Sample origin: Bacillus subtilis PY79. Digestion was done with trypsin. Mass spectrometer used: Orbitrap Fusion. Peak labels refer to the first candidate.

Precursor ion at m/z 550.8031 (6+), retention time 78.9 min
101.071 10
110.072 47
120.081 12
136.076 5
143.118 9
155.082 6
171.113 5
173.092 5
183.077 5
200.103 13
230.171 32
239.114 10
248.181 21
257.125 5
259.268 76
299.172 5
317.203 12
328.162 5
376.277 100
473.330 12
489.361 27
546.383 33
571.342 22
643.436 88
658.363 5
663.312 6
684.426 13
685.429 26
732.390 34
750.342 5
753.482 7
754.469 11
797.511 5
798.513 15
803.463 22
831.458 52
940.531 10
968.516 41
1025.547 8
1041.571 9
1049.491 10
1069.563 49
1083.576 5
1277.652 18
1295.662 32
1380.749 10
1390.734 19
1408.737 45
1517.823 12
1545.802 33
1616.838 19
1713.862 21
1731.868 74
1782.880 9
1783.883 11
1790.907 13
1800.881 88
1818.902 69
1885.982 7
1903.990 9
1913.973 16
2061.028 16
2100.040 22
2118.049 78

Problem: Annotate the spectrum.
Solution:
| m/z | ion |
|---|---|
| 101.071 | immonium Q |
| 110.072 | immonium H |
| 120.081 | immonium F |
| 143.118 | int(GL-CO) |
| 155.082 | int(PG) |
| 171.113 | int(GL) |
| 200.103 | int(AQ) |
| 230.171 | whole tag |
| 239.114 | int(HT) |
| 257.125 | int(QQ) |
| 299.172 | int(VAQ) |
| 317.203 | b1 |
| 328.162 | int(AQQ) |
| 376.277 | y1 |
| 489.361 | y2 |
| 546.383 | y3 |
| 643.436 | y4 |
| 663.312 | int(PELHAD) |
| 732.390 | b6 |
| 754.469 | y5-NH3 |
| 803.463 | a7 |
| 831.458 | b7 |
| 968.516 | b8 |
| 1041.571 | a9 |
| 1069.563 | b9 |
| 1277.652 | b11-H2O |
| 1295.662 | b11 |
| 1380.749 | a12 |
| 1390.734 | b12-H2O |
| 1408.737 | b12 |
| 1545.802 | b13 |
| 1616.838 | b14 |
| 1713.862 | b15-H2O |
| 1731.868 | b15 |
| 1790.907 | a16 |
| 1800.881 | b16-H2O |
| 1818.902 | b16 |
| 1913.973 | b17-H2O |
| 2061.028 | b18 |
| 2100.040 | b19-H2O |
| 2118.049 | b19 |

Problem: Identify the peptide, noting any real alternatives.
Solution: [TMT6plex]-SPFGGGVHTPELHADSLEGLVAQQPGIK[TMT6plex] (confident)

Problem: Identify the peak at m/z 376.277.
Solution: The ion y1 gives the peak at m/z 376.277; it corresponds to the last residue (K), charge 1+.

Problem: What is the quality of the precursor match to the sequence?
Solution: Against the calculated m/z of 550.8025, the error is +1.0 ppm.

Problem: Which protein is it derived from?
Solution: Pyruvate dehydrogenase E1 component subunit beta (pdhB, P21882), residues 117 to 144.

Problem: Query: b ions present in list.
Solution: b1, b6, b7, b8, b9, b11, b12, b13, b14, b15, b16, b18 and b19.